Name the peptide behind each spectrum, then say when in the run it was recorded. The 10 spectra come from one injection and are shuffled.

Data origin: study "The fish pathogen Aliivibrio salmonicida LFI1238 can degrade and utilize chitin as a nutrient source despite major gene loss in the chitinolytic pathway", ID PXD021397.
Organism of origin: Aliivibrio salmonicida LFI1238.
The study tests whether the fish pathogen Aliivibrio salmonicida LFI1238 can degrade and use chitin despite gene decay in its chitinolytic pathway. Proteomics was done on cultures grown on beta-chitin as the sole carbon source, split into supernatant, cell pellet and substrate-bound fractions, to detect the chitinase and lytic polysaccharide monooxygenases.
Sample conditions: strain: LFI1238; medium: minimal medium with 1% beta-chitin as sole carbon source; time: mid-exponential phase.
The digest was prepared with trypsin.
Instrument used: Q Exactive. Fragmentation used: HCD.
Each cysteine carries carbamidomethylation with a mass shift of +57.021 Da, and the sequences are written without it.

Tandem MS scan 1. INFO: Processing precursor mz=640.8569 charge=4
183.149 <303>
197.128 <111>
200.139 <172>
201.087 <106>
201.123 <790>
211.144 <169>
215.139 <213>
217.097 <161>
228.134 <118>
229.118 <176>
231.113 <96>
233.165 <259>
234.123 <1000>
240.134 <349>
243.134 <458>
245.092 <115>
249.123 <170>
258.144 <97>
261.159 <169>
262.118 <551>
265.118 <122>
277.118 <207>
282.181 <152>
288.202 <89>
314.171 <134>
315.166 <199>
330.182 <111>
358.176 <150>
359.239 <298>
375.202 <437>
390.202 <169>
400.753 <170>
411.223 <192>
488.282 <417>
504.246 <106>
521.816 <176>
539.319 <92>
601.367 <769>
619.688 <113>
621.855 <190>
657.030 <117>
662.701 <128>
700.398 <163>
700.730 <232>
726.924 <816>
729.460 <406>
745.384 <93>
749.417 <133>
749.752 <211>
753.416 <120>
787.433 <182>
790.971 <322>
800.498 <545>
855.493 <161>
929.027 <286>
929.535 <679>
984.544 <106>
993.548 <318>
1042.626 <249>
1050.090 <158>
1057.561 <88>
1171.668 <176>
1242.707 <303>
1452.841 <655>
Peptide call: SLNFLEFEKPIAELEAKIEALR - confident
Peaks accounted for: 183.149 is internal-PI-CO, 200.139 is internal-AK, 201.087 is internal-AE, 201.123 is b2, 211.144 is internal-PI, 215.139 is internal-LE-CO, 228.134 is internal-LN, 233.165 is internal-FL-CO, 234.123 is internal-NF-CO, 240.134 is internal-EK-H2O, 243.134 is internal-LE, 249.123 is internal-EF-CO, 258.144 is internal-EK, 261.159 is internal-FL, 262.118 is internal-NF, 277.118 is internal-EF, 282.181 is internal-PIA, 288.202 is y2, 314.171 is internal-IAE, 315.166 is b3, 359.239 is y3, 375.202 is internal-LNF, 390.202 is internal-FLE, 400.753 is y7^2, 411.223 is internal-PIAE, 488.282 is y4, 504.246 is internal-NFLE, 521.816 is y9^2, 601.367 is y5, 619.688 is y16^3, 621.855 is y11^2, 662.701 is y17^3, 700.398 is y18^3, 700.730 is y18^3+i, 726.924 is y13^2, 729.460 is y6, 749.417 is y19^3, 749.752 is y19^3+i, 787.433 is y20^3, 790.971 is y14^2, 800.498 is y7, 855.493 is y15^2, 929.027 is y16^2, 929.535 is y8, 984.544 is y17-H2O^2, 993.548 is y17^2, 1042.626 is y9, 1050.090 is y18^2, 1171.668 is y10, 1242.707 is y11, 1452.841 is y13
Recorded at 63.6 min

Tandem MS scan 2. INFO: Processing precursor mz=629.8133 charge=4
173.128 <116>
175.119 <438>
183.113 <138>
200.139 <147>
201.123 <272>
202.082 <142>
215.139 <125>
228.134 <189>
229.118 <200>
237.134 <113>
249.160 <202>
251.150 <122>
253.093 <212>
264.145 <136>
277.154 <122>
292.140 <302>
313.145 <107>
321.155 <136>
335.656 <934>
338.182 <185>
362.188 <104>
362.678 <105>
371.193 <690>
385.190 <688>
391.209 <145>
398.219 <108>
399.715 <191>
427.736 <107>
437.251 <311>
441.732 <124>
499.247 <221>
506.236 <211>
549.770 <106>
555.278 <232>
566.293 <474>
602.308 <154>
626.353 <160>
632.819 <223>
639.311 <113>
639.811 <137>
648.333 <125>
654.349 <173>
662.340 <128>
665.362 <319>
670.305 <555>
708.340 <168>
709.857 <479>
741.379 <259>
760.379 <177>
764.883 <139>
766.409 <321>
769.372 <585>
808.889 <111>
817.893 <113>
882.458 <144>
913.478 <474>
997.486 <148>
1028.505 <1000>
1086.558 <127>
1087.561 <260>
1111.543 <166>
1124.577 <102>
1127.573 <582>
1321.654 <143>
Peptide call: DHRFNVIDTPGHVDFTVEVYR - confident
Peaks accounted for: 173.128 is internal-TV-CO, 175.119 is y1, 183.113 is internal-TV-H2O, 201.123 is internal-TV, 229.118 is internal-ID, 237.134 is internal-HV, 253.093 is b2, 292.140 is internal-PGH, 321.155 is y2-NH3, 335.656 is b5^2, 338.182 is y2, 385.190 is b6^2, 391.209 is internal-PGHV, 437.251 is y3, 441.732 is b7^2, 499.247 is b8^2, 506.236 is internal-PGHVD, 549.770 is b9^2, 555.278 is internal-HRFN, 566.293 is y4, 632.819 is y10^2, 648.333 is y5-NH3, 665.362 is y5, 670.305 is b5, 709.857 is y12^2, 741.379 is a6, 760.379 is y13^2, 766.409 is y6, 769.372 is b6, 808.889 is y14-H2O^2, 817.893 is y14^2, 882.458 is b7, 913.478 is y7, 997.486 is b8, 1028.505 is y8, 1127.573 is y9, 1321.654 is y11
Recorded at 35.5 min

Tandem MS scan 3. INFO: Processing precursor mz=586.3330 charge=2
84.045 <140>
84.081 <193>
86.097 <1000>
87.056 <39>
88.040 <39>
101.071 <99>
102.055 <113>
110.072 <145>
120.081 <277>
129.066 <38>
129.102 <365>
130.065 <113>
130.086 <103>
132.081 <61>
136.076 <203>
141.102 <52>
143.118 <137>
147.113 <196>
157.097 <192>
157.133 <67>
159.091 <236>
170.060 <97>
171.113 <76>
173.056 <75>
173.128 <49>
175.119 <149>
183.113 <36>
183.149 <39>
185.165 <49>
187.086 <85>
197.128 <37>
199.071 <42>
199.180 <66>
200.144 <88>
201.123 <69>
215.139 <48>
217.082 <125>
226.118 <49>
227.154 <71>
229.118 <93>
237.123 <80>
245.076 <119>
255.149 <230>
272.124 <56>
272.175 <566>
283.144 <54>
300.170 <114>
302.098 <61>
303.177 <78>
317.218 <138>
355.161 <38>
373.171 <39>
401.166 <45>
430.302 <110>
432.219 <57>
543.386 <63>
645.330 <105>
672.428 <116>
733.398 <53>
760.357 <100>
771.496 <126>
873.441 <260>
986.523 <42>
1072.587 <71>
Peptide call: VGDEVEIIGIK - confident
Peaks accounted for: 84.045 is immonium E-H2O, 84.081 is immonium K-NH3, 86.097 is immonium L/I, 88.040 is immonium D, 102.055 is immonium E, 129.102 is a2, 130.086 is y1-NH3, 147.113 is y1, 157.097 is b2, 272.124 is b3, 302.098 is internal-GDE, 317.218 is y3, 373.171 is a4, 401.166 is b4, 430.302 is y4, 543.386 is y5, 672.428 is y6, 771.496 is y7, 1072.587 is y10
Likely interfering peptide: WILDNVEGAR/2 at m/z 586.81, with 175.119 is y1, 300.170 is b2, 303.177 is y3, 432.219 is y4, 645.330 is y6, 760.357 is y7, 873.441 is y8, 986.523 is y9
Recorded at 36.5 min

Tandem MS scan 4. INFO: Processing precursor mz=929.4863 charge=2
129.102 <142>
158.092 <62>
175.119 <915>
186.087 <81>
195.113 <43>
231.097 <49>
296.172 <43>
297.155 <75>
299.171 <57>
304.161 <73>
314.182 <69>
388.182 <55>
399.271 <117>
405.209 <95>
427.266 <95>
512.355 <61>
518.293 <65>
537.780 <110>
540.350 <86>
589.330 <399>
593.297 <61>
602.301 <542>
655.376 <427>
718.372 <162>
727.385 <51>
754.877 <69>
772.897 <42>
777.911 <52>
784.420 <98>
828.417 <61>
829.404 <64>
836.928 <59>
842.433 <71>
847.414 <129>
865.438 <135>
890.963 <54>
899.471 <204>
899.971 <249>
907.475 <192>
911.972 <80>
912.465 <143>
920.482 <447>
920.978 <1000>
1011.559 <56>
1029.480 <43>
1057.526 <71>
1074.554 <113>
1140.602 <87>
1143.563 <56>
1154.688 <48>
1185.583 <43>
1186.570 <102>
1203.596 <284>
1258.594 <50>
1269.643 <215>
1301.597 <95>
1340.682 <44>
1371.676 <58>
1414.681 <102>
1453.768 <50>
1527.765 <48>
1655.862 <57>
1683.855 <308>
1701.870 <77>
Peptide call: KGQILDEAREEALTER - confident
Peaks accounted for: 158.092 is y1-NH3, 175.119 is y1, 186.087 is internal-GQ, 231.097 is internal-TE, 296.172 is b3-H2O, 297.155 is b3-NH3, 299.171 is internal-GQI, 304.161 is y2, 314.182 is b3, 388.182 is y3-NH3, 399.271 is a4, 405.209 is y3, 427.266 is b4, 512.355 is a5, 518.293 is y4, 537.780 is y9^2, 540.350 is b5, 589.330 is y5, 593.297 is y10-H2O^2, 602.301 is y10^2, 655.376 is b6, 718.372 is y6, 727.385 is b13^2, 772.897 is y13^2, 777.911 is b14^2, 784.420 is b7, 828.417 is y14-NH3^2, 829.404 is y7-H2O, 836.928 is y14^2, 842.433 is b15^2, 847.414 is y7, 865.438 is y15^2, 920.482 is parent-H2O^2, 920.978 is parent-NH3^2, 1011.559 is b9, 1057.526 is y9-NH3, 1074.554 is y9, 1140.602 is b10, 1185.583 is y10-H2O, 1186.570 is y10-NH3, 1203.596 is y10, 1269.643 is b11, 1301.597 is y11-NH3, 1340.682 is b12, 1414.681 is y12-NH3, 1453.768 is b13, 1527.765 is y13-NH3, 1655.862 is a15, 1683.855 is b15
Recorded at 21.9 min

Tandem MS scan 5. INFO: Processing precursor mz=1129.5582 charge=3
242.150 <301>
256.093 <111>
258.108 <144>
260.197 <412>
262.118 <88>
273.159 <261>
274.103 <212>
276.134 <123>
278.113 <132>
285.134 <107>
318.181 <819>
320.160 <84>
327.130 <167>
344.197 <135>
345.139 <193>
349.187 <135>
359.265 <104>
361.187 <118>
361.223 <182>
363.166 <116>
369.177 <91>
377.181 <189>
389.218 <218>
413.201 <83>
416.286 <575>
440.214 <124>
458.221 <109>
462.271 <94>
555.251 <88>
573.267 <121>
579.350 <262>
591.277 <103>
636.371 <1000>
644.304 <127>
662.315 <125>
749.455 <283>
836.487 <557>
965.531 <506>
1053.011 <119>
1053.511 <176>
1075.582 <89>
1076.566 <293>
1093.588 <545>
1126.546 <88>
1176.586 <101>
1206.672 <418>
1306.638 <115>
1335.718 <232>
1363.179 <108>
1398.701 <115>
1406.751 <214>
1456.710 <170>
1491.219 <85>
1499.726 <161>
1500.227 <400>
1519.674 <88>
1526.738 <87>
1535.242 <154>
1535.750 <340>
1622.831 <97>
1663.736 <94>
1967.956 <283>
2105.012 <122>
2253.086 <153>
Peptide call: FGIASDALNFVFHGGSGSSEAEIQESIGYGVIK - confident
Peaks accounted for: 242.150 is internal-IQ, 256.093 is internal-ASD-H2O, 258.108 is internal-QE, 260.197 is y2, 262.118 is internal-NF, 274.103 is internal-ASD, 278.113 is internal-GYG, 285.134 is internal-FH, 318.181 is b3, 320.160 is internal-YGV, 327.130 is internal-QES-H2O, 345.139 is internal-QES, 359.265 is y3, 361.187 is internal-NFV, 361.223 is a4, 377.181 is internal-GYGV, 389.218 is b4, 416.286 is y4, 458.221 is internal-IQES, 573.267 is b6-H2O, 579.350 is y5, 591.277 is b6, 636.371 is y6, 644.304 is b7-H2O, 662.315 is b7, 749.455 is y7, 836.487 is y8, 965.531 is y9, 1053.011 is y21^2, 1053.511 is y21^2+i, 1075.582 is y10-H2O, 1076.566 is y10-NH3, 1093.588 is y10, 1126.546 is y22^2, 1206.672 is y11, 1306.638 is y25^2, 1335.718 is y12, 1363.179 is y26^2, 1398.701 is y27^2, 1406.751 is y13, 1491.219 is y29-NH3^2, 1499.726 is y29^2, 1500.227 is y29^2+i, 1526.738 is y30-NH3^2, 1535.242 is y30^2, 1535.750 is y30^2+i, 1622.831 is y15, 1967.956 is y20, 2105.012 is y21
Recorded at 61.2 min

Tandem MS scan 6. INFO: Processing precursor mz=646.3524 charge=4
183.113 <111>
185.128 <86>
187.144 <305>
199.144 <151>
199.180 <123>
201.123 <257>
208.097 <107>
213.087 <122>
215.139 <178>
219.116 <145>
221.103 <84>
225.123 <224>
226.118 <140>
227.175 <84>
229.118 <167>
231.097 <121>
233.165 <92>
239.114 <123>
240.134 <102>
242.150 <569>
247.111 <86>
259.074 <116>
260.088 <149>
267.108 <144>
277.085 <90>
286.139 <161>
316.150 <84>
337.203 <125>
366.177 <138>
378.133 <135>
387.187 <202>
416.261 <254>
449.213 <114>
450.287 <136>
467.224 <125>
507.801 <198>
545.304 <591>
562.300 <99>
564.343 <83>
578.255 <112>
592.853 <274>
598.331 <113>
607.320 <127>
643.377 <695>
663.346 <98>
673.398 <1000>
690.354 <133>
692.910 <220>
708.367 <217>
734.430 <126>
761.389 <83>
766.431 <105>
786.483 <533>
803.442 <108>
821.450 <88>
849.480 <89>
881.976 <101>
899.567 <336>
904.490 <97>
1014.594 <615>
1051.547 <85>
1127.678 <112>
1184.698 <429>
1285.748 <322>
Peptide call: IQVEHTITEM[Oxidation]VTGIDLIKEQLR - confident
Peaks accounted for: 183.113 is internal-VT-H2O, 187.144 is internal-TI-CO, 199.180 is internal-LI-CO, 201.123 is internal-VT, 213.087 is internal-TE-H2O, 215.139 is internal-TI, 219.116 is internal-M[Oxidation]V-CO, 221.103 is internal-HT-H2O, 225.123 is b2-NH3, 227.175 is internal-LI, 229.118 is internal-VE, 231.097 is internal-TE, 239.114 is internal-HT, 242.150 is b2, 247.111 is internal-M[Oxidation]V, 259.074 is internal-EM[Oxidation]-H2O, 267.108 is internal-EH, 277.085 is internal-EM[Oxidation], 286.139 is internal-GID, 337.203 is y5^2, 366.177 is internal-VEH, 378.133 is internal-TEM[Oxidation], 387.187 is internal-TGID, 416.261 is y3, 450.287 is y7^2, 467.224 is internal-VEHT, 507.801 is y8^2, 545.304 is y4, 564.343 is y9^2, 592.853 is y10^2, 607.320 is b5, 643.377 is y11^2, 673.398 is y5, 690.354 is b6-H2O, 692.910 is y12^2, 708.367 is b6, 734.430 is y13-CH4SO^2, 766.431 is y13^2, 786.483 is y6, 821.450 is b7, 899.567 is y7, 904.490 is b8-H2O, 1014.594 is y8, 1051.547 is b9, 1127.678 is y9, 1184.698 is y10, 1285.748 is y11
Recorded at 40.2 min

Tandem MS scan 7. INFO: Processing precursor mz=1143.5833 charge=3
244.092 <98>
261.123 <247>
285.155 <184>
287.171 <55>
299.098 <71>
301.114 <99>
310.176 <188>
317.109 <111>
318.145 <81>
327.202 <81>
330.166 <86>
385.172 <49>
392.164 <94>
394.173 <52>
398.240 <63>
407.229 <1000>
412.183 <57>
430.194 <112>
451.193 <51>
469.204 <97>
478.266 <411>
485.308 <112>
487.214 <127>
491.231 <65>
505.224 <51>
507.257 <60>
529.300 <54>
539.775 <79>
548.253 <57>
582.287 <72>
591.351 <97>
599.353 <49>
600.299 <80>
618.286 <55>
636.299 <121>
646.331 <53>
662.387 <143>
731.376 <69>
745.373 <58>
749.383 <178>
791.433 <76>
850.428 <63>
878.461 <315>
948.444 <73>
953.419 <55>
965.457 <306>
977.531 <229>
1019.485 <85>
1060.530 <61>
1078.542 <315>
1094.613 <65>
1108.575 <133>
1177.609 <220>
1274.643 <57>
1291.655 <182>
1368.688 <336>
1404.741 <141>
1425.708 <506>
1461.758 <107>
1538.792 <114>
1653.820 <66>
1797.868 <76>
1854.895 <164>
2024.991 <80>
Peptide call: GYTGKEITDIVNIGIGGSDLGPYMVSEALAPYK - confident
Peaks accounted for: 261.123 is internal-PY, 285.155 is internal-NIG, 287.171 is internal-TGK, 310.176 is y2, 317.109 is internal-GGSD, 318.145 is internal-GPY, 327.202 is internal-IVN, 330.166 is internal-ITD, 392.164 is internal-PYM, 398.240 is internal-NIGI, 407.229 is y3, 478.266 is y4, 491.231 is internal-PYMV, 507.257 is b5, 539.775 is b10^2, 591.351 is y5, 618.286 is b6-H2O, 636.299 is b6, 646.331 is b12^2, 662.387 is y6, 731.376 is b14^2, 749.383 is b7, 791.433 is y7, 850.428 is b8, 878.461 is y8, 965.457 is b9, 977.531 is y9, 1060.530 is b10-H2O, 1078.542 is b10, 1108.575 is y10, 1177.609 is b11, 1291.655 is b12, 1368.688 is y12, 1404.741 is b13, 1425.708 is y13, 1461.758 is b14, 1538.792 is y14, 1653.820 is y15, 1797.868 is y17, 1854.895 is y18, 2024.991 is y20
Recorded at 62.3 min

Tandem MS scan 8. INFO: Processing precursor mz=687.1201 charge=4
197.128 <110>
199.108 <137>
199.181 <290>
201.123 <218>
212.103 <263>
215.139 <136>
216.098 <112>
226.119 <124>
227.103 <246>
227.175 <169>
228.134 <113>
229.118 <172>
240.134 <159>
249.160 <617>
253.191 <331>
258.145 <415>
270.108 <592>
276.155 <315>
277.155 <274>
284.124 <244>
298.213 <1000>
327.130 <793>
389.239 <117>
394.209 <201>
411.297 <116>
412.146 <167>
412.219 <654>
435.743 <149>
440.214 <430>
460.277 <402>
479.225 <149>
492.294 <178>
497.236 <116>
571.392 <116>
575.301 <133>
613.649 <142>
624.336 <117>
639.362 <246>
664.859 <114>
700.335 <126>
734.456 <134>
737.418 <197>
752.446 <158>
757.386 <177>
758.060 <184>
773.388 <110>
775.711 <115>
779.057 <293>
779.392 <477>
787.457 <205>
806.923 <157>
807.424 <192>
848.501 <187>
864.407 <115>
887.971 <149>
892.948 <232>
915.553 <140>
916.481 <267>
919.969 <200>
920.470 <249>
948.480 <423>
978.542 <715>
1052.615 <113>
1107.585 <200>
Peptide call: IAILPGDGIGPEVM[Oxidation]DQAHKVLDAIEK - confident
Peaks accounted for: 228.134 is internal-GIG, 258.145 is y2-H2O, 270.108 is internal-PGD, 276.155 is y2, 284.124 is internal-GPE, 298.213 is b3, 327.130 is internal-PGDG, 389.239 is y3, 411.297 is b4, 440.214 is internal-PGDGI, 460.277 is y4, 497.236 is internal-PGDGIG, 575.301 is y5, 613.649 is y16^3, 737.418 is b8, 757.386 is y13^2, 779.057 is y22^3, 779.392 is y22^3+i, 787.457 is y7, 806.923 is y14^2, 807.424 is y14^2+i, 887.971 is y16-CH4SO^2, 915.553 is y8, 916.481 is y17-CH4SO^2, 919.969 is y16^2, 920.470 is y16^2+i, 948.480 is y17^2, 1052.615 is y9
Recorded at 51.3 min

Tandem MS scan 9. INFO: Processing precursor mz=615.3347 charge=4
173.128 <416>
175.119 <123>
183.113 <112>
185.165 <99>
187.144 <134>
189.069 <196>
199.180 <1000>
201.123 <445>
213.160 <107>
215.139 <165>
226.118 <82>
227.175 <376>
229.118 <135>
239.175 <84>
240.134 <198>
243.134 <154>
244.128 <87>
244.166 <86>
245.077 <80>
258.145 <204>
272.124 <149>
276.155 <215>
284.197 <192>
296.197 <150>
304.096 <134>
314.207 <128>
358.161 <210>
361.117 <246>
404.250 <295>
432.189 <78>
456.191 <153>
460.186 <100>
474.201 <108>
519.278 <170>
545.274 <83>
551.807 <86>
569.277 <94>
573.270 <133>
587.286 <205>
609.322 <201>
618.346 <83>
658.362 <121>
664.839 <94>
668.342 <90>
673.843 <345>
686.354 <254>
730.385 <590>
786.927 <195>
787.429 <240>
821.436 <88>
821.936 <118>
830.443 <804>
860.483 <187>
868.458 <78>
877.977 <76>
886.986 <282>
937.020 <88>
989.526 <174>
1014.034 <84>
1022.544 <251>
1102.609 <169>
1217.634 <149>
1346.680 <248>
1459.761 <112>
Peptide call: ILGMGDVLSLIEDLEKNVDKEK - confident
Peaks accounted for: 173.128 is internal-LS-CO, 183.113 is internal-LS-H2O, 185.165 is internal-VL-CO, 189.069 is internal-GM, 199.180 is a2, 201.123 is internal-LS, 213.160 is internal-VL, 215.139 is internal-IE-CO, 227.175 is b2, 229.118 is internal-DL, 243.134 is internal-IE, 244.128 is internal-DK, 245.077 is internal-ED, 258.145 is y2-H2O, 272.124 is internal-GDV, 276.155 is y2, 284.197 is b3, 296.197 is internal-LSL-H2O, 304.096 is internal-MGD, 314.207 is internal-LSL, 358.161 is internal-IED, 361.117 is internal-GMGD, 404.250 is y3, 519.278 is y4, 551.807 is y9^2, 569.277 is b6-H2O, 587.286 is b6, 609.322 is y10^2, 618.346 is y5, 658.362 is a7, 664.839 is y11-H2O^2, 668.342 is b7-H2O, 673.843 is y11^2, 686.354 is b7, 730.385 is y12^2, 786.927 is y13^2, 787.429 is y13^2+i, 821.436 is y14-H2O^2, 821.936 is y14-NH3^2, 830.443 is y14^2, 860.483 is y7, 868.458 is b9-H2O, 877.977 is y15-H2O^2, 886.986 is y15^2, 989.526 is y8, 1014.034 is y18-NH3^2, 1022.544 is y18^2, 1102.609 is y9, 1217.634 is y10, 1346.680 is y11, 1459.761 is y12
Recorded at 68.8 min

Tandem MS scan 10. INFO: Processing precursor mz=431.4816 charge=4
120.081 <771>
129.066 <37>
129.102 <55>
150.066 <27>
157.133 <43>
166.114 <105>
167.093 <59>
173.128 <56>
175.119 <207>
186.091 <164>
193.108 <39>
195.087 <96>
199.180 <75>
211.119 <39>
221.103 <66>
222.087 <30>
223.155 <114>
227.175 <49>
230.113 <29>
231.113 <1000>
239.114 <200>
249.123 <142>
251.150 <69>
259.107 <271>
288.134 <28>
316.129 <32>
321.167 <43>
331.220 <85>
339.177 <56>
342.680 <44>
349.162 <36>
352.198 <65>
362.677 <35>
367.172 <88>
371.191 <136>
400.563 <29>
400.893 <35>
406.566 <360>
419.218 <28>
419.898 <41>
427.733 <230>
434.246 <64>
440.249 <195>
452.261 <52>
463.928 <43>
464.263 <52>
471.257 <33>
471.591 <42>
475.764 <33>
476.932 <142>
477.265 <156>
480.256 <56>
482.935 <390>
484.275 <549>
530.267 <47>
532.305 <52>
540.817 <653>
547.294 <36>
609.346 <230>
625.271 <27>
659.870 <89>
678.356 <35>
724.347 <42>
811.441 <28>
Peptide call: EFGATHIIIGHSERR - confident
Peaks accounted for: 120.081 is immonium F, 129.066 is internal-GA, 166.114 is y2^2, 167.093 is internal-GH-CO, 175.119 is y1, 195.087 is internal-GH, 199.180 is internal-II-CO, 211.119 is internal-TH-CO, 221.103 is internal-TH-H2O, 223.155 is internal-HI-CO, 227.175 is internal-II, 230.113 is internal-GAT, 239.114 is internal-TH, 249.123 is a2, 251.150 is internal-HI, 259.107 is b2-H2O, 316.129 is b3-H2O, 331.220 is y2, 342.680 is y5^2, 352.198 is internal-THI, 362.677 is y6-NH3^2, 367.172 is internal-GATH, 371.191 is y6^2, 406.566 is y10^3, 419.218 is y7-NH3^2, 427.733 is y7^2, 440.249 is y11^3, 463.928 is y12^3, 464.263 is y12^3+i, 475.764 is y8-NH3^2, 482.935 is y13^3, 484.275 is y8^2, 530.267 is y4-NH3, 532.305 is y9-NH3^2, 540.817 is y9^2, 547.294 is y4, 609.346 is y10^2, 625.271 is b6-H2O, 659.870 is y11^2, 724.347 is y6-NH3
Recorded at 17.0 min